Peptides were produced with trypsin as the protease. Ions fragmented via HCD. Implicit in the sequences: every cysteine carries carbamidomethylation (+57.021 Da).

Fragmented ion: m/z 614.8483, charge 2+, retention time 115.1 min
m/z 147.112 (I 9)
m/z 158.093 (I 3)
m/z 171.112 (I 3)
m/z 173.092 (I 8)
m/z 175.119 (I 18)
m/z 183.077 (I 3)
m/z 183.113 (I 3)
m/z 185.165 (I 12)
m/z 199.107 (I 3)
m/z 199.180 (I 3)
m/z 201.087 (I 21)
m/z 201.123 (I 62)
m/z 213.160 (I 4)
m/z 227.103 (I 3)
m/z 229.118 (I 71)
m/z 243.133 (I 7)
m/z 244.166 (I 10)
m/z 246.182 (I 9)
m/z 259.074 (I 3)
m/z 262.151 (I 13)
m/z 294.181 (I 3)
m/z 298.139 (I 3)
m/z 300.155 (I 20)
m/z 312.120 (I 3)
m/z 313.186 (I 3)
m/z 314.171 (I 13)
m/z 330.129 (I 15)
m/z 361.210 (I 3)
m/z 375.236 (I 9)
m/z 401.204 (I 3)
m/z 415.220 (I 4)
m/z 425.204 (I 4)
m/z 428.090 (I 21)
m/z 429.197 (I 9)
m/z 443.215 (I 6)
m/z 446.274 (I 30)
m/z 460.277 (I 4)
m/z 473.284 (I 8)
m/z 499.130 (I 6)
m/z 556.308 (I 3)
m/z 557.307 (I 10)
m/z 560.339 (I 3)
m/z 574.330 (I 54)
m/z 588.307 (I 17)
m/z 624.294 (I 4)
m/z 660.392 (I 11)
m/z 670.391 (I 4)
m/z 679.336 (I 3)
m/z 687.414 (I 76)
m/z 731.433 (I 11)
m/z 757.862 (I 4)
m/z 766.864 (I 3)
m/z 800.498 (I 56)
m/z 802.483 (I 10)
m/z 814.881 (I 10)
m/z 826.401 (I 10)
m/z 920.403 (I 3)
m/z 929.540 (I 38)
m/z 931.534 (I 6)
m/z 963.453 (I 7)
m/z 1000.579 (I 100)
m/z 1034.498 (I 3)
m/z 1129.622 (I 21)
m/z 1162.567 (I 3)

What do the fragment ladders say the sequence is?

Precursor: m/z 614.8483; charge: 2+; neutral mass: 1227.682 Da.

y series, C-terminal end first, starting from the mass of water plus a proton (19.018):
y1 175.119: +156.101 = R
y2 262.151: +87.032 = S
y3 375.236: +113.085 = L/I
y4 446.274: +71.038 = A
y5 574.330: +128.056 = Q
y6 687.414: +113.084 = L/I
y7 800.498: +113.084 = L/I
y8 929.540: +129.042 = E
y9 1000.579: +71.039 = A
y10 1129.622: +129.043 = E
The last y ion falls 99.07 short of MH+, which corresponds to V

b series, N-terminal end first, starting from the mass of a proton (1.007):
b2 229.118: +228.111 = a gap that fits D + L/I, or E + V, or M + P (order open)
b3 300.155: +71.037 = A
b4 429.197: +129.042 = E

With a calculated mass of 1227.682 Da, VEAELLQALSR is the matched peptide. The ladders do not distinguish L from I.

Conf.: 99%
Identified fragments:
y1-NH3: 158.09
int(EA-CO): 173.09
y1: 175.12
int(EA-H2O): 183.08
int(EA): 201.09
a2: 201.12
b2: 229.12
int(EL): 243.13
y2: 262.15
b3: 300.16
int(EAE-H2O): 312.12
int(LQA): 313.19
int(AEL): 314.17
int(EAE): 330.13
y3: 375.24
a4: 401.20
b4: 429.20
int(EAEL): 443.22
y4: 446.27
y10-H2O++: 556.31
y5-NH3: 557.31
y5: 574.33
y6-NH3: 670.39
y6: 687.41
y7: 800.50
y8: 929.54
y9: 1000.58
y10: 1129.62